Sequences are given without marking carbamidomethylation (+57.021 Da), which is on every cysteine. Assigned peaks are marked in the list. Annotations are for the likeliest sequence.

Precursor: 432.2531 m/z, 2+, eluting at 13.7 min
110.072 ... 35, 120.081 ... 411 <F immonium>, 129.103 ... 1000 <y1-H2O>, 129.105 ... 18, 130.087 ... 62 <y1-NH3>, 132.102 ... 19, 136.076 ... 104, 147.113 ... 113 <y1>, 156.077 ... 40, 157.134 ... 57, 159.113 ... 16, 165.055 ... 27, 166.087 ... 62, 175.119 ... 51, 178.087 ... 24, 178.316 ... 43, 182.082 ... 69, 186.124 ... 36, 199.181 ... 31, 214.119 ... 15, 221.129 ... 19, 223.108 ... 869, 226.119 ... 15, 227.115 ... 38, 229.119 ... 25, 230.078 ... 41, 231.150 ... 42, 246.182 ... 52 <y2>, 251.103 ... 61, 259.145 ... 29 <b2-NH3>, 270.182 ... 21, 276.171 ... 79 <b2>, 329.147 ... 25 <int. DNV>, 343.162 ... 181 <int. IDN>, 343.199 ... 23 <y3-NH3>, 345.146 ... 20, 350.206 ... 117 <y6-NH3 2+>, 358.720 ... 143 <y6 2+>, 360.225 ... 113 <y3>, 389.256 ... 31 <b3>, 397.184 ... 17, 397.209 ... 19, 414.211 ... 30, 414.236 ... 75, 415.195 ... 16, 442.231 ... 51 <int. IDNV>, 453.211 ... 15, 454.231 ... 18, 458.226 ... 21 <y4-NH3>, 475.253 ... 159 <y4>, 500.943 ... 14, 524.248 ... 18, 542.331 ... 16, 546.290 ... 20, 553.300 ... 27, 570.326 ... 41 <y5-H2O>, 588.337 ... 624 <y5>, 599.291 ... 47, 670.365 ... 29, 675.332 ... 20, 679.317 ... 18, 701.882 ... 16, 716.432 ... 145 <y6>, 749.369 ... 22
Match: FKIDNVK
Est. probability: 99%
Not ruled out: -
Modifications: none
Elemental formula: C40H66N10O11
Theoretical neutral mass: 862.4913 Da
Matched intensity: 61%
Cleavages seen: 6 of 6
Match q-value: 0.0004
From protein: Kininogen-1 (KNG1, P01042)
Protein positions: 299-305
Taxon: Homo sapiens
Neutral mass: 862.492 Da

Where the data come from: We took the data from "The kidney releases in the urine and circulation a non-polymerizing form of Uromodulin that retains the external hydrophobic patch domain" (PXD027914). Sample: Homo sapiens. The sample: method: Orbitrap Fusion Lumos, chymotrypsin digest, EThcD. The proteins underwent chymotrypsin digestion. Frag. method: HCD.